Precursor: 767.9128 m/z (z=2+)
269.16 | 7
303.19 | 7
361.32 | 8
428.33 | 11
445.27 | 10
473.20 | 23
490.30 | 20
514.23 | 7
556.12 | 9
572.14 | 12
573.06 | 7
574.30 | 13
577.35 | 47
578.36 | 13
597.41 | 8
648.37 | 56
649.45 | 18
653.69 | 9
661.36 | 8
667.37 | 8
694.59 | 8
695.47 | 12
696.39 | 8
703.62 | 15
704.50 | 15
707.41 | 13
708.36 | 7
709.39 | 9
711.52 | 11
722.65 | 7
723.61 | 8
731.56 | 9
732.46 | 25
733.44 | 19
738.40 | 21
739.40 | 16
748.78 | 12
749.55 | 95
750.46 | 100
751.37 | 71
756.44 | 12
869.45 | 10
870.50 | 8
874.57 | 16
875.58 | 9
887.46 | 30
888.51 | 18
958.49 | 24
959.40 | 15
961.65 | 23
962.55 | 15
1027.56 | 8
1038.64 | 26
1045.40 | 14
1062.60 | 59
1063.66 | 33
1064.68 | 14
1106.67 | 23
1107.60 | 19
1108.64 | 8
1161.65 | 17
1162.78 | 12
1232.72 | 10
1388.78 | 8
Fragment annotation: {"1062.60": "y10", "648.37": "y6", "577.35": "y5", "1063.66": "y10 iso1", "887.46": "b9", "732.46": "y14^2+", "958.49": "b10", "961.65": "y9", "473.20": "b5", "490.30": "y4", "649.45": "y6 iso1", "888.51": "b9 iso1", "1161.65": "y11", "874.57": "y8", "959.40": "b10 iso1", "962.55": "y9 iso1", "1045.40": "b11", "578.36": "y5 iso1", "574.30": "b6", "756.44": "b8-H2O", "1162.78": "y11 iso1", "869.45": "b9-H2O", "1232.72": "y12", "445.27": "a5", "875.58": "y8 iso1", "1388.78": "b14 or y13-H2O", "1027.56": "b11-H2O", "723.61": "y14-H2O^2+", "361.32": "y3", "661.36": "b7", "303.19": "b3"}
Leading candidate: AGC(pam)AVTSLLASELTK
Posterior probability: 90%
Next best: -
Modified residues: propionamide on C3
Share of listed intensity explained: 49%
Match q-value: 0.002
Source protein: Protein diaphanous homolog 1 (DIAPH1, O60610)
Residues: 1225-1239
Taxon: Homo sapiens
Order not shown by the fragments: G2-C3, L13-K15

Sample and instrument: The sample material stems from Homo sapiens. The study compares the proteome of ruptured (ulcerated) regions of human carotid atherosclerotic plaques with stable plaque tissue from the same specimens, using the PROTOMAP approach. Sample conditions: material: carotid atherosclerotic plaque tissue; clinical group: carotid atherosclerosis; method: SDS-PAGE in-gel tryptic digest, label-free LC-MS/MS; fraction: gel band 3. The proteins underwent trypsin digestion. The peptide ions were fragmented by CID. The fragment scans are low resolution (about ±0.5 m/z).